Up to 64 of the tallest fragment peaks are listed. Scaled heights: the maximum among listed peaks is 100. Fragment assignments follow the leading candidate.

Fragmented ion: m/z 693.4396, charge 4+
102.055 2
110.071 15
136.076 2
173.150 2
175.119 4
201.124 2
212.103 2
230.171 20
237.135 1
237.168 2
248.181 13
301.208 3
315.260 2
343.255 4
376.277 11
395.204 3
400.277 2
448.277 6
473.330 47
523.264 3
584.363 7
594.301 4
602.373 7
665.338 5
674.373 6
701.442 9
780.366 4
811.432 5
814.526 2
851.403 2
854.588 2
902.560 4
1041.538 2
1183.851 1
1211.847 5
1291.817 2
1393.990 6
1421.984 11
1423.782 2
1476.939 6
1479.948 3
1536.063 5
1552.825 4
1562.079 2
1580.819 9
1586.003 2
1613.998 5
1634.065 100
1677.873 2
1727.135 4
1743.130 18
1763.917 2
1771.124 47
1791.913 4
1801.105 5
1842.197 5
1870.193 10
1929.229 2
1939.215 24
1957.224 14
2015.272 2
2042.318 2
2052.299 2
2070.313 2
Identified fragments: 376.277: y1, 473.330: y2, 237.168: y2 2+, 602.373: y3, 701.442: y4, 814.526: y5, 343.255: b1, 400.277: b2, 854.588: b4, 1211.847: b5, 1421.984: b7, 1634.065: b9, 1771.124: b10, 1870.193: b11, 1957.224: b12, 2070.313: b13, 584.363: y3-H2O, 1939.215: b12-H2O, 2052.299: b13-H2O, 315.260: a1, 1183.851: a5, 1393.990: a7, 1743.130: a10, 1842.197: a11, 1929.229: a12, 2042.318: a13, 201.124: internal SI, 237.135: internal HV, 102.055: imm. E, 110.071: imm. H, 230.171: tag ion
What it could be:
- [+229.1629]-IGPK[+229.1629]K[+229.1629]PLPDHVSIVEPK[+229.1629] 99%
Modifications: a TMT 6/10/11-plex tag on the N-terminus, a TMT 6/10/11-plex tag on K4, a TMT 6/10/11-plex tag on K5 and a TMT 6/10/11-plex tag on K17 | Elemental formula: C118[13C]16H224N26[15N]4O31 | Intensity explained: 75% | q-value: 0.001 | Organism: Homo sapiens | Order taken from the database: P3-K4, P6-L7, P8-D9

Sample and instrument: The specimen is from Homo sapiens. Recorded for this sample: strain: iPSC line with NKX2-1 GFP and SFTPC tdTomato reporters; material: iPSC-derived alveolar epithelial type 2 cells; genotype: doxycycline-inducible KRAS G12D in AAVS1; extract: whole proteome; tmt mix: doxycycline vs vehicle. Proteolytic enzyme: trypsin. The instrument used was Q Exactive HF-X. Fragment m/z values are singly charged equivalents where a charge could be assigned, and as recorded otherwise.